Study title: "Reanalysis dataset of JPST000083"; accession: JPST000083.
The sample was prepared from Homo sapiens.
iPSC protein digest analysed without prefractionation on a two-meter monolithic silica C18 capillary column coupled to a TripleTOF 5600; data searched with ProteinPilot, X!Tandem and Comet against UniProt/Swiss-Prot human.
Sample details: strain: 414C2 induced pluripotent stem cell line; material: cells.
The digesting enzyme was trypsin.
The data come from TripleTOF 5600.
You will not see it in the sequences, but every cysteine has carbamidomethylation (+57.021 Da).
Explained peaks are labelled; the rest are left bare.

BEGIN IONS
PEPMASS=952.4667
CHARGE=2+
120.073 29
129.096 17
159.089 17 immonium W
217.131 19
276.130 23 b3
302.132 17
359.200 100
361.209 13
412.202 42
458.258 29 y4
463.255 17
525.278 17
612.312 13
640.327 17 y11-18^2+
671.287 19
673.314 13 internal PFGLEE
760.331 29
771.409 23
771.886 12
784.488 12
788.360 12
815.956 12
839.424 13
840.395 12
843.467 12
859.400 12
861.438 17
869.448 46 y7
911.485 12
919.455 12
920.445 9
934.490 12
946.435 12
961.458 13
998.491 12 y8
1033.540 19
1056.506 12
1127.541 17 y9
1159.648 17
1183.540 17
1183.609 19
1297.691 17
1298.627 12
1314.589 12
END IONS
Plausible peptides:
#1 AFGSPFGLEEPQWVPDK [0.90]
Elemental formula: C90H126N20O26
Precursor error: +1.9 ppm
Share of listed intensity explained: 21%
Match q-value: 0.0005
Organism: Homo sapiens